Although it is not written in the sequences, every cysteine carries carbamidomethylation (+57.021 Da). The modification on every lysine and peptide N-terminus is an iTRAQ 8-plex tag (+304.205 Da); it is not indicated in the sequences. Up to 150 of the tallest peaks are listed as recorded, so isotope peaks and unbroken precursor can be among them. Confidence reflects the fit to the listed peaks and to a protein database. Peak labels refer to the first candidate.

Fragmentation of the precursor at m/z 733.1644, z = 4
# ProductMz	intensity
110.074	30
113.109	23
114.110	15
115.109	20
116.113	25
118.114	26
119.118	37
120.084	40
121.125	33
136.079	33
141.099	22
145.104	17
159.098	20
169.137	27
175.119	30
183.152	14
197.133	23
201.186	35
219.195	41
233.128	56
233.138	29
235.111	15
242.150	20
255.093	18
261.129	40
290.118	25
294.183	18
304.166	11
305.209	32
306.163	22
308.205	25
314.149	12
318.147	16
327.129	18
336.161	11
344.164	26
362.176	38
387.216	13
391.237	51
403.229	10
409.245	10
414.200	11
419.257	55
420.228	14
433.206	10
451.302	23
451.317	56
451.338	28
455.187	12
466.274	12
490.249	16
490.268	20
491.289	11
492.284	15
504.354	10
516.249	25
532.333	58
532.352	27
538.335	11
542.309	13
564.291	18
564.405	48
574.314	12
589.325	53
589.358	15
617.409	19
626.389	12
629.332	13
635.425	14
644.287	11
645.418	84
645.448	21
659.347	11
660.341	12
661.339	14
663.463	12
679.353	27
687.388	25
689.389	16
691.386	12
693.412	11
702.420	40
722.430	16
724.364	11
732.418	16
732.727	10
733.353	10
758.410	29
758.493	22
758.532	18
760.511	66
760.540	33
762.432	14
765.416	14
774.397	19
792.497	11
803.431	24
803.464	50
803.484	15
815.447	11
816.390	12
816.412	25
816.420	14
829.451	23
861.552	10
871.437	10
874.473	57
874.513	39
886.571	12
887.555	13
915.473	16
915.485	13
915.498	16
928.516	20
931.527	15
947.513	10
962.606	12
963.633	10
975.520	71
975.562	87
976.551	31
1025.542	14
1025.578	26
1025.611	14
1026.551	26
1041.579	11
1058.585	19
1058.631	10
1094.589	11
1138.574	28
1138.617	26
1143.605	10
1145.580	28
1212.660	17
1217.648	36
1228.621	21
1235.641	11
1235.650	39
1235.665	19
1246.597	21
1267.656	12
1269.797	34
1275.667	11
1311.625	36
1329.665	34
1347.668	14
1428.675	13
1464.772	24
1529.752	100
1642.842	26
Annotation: 113.11 (tag reporter), 114.11 (tag reporter), 115.11 (tag reporter), 116.11 (tag reporter), 118.11 (tag reporter), 119.12 (tag reporter), 409.25 (TLPP internal), 451.32 (y1), 564.29 (b8-H2O++), 564.41 (y2), 574.31 (b3-H2O), 626.39 (y9-H2O++), 661.34 (b4-H2O), 663.46 (y3), 679.35 (b4), 760.51 (y4), 774.40 (b12++), 816.41 (b5), 861.55 (y5), 915.49 (b6), 962.61 (y6), 975.52 (b16-H2O++), 1145.58 (b8), 1228.62 (b9-H2O), 1246.60 (b9), 1269.80 (y9), 1329.67 (b10-H2O), 1347.67 (b10), 1529.75 (b12-H2O), 1642.84 (b13-H2O)
Sequence: DATSHVTETTVTLPPITTPVIK
Match confidence: secure, 99%
Chemical formula: C117[13C]14H221N31[15N]2O41; Mass error: -11.9 ppm; Intensity explained: 24%; Bonds covered: 14 of 21

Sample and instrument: Species sampled: Arachis hypogaea. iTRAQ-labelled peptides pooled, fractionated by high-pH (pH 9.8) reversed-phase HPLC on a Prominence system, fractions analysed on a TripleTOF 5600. Sample conditions: run type: fraction series; material: shell; extract: high-pH reversed-phase peptide fraction; itraq channels: mixed treatment conditions. Proteolysis: trypsin. Instrument for these spectra: TripleTOF 5600.